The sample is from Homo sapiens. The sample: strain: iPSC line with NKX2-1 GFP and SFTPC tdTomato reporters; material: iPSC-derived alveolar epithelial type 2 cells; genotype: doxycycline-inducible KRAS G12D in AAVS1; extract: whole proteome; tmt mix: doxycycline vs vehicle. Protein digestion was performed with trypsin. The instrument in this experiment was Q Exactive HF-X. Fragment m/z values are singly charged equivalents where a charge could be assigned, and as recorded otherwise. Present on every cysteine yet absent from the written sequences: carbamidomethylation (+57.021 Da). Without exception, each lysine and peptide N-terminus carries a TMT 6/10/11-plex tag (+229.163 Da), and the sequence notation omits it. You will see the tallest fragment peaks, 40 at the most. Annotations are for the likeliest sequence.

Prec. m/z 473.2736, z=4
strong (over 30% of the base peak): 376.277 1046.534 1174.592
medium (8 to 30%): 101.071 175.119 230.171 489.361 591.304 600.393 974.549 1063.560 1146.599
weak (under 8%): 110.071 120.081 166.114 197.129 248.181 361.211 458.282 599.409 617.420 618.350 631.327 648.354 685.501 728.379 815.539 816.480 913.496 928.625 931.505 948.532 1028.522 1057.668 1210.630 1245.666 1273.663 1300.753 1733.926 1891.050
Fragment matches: 101.071 = imm. Q, 197.129 = int(PV), 230.171 = cleaved tag, 361.211 = b_1, 376.277 = y_1, 489.361 = y_2, 599.409 = y_3-H2O, 600.393 = y_3-NH3, 617.420 = y_3, 631.327 = b_3-NH3, 648.354 = b_3, 728.379 = b_4-NH3, 913.496 = b_6-H2O, 931.505 = b_6, 1028.522 = b_7-H2O, 1046.534 = b_7, 1146.599 = a_8, 1174.592 = b_8, 1245.666 = a_9, 1273.663 = b_9
Candidates, best first:
1. MMRPVSDQVQIK - 0.99
Modified residues: only the fixed ones | Elemental formula: C76[13C]8H146N20[15N]2O22S2 | Calculated monoisotopic mass: 1889.0633 Da | Precursor mass error: +1.1 ppm | Share of listed intensity explained: 73% | Cleavages seen: 8 of 11 | Precursor neutral mass: 1889.065 Da | Order not shown by the fragments: M2-R3, P4-S6